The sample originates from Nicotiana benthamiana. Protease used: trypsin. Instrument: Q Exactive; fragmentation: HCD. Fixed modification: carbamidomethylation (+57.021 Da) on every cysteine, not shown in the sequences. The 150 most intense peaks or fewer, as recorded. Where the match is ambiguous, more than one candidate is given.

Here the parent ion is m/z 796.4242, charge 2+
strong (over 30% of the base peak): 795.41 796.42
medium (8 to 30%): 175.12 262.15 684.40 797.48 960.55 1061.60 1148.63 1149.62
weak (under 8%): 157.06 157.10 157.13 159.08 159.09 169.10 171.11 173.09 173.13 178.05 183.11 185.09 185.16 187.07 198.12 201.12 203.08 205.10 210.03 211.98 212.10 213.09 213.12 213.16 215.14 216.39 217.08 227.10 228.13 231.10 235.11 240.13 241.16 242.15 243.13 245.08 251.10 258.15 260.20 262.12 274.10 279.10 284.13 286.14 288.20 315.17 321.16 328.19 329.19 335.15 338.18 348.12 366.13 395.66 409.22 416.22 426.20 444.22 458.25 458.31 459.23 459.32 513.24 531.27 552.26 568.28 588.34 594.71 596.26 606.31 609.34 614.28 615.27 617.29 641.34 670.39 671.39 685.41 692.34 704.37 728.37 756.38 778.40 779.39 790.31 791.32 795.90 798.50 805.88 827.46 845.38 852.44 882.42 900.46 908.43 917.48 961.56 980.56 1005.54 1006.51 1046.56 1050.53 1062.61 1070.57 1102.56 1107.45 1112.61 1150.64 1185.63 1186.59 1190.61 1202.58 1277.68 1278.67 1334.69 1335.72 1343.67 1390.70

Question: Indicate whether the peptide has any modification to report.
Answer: No, none.

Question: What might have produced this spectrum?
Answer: {"SGLGESTYLPEAVLR": "90%"}

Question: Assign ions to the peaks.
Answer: 175.12 y1+; 228.13 internal GLG; 240.13 b3-H2O+; 258.15 b3+; 274.10 internal GES; 288.20 y2+; 315.17 b4+; 426.20 b5-H2O+; 444.22 b5+; 458.31 y4+; 459.32 y4+ M+1; 513.24 b6-H2O+; 614.28 b7-H2O+; 684.40 y6+; 685.41 y6+ M+1; 796.42 precursor++; 908.43 b9+; 960.55 y8+; 961.56 y8+ M+1; 1061.60 y9+; 1062.61 y9+ M+1; 1148.63 y10+; 1149.62 y10+ M+1; 1150.64 y10+ M+2; 1277.68 y11+; 1334.69 y12+

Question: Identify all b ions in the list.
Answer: b3, b4, b5 and b9.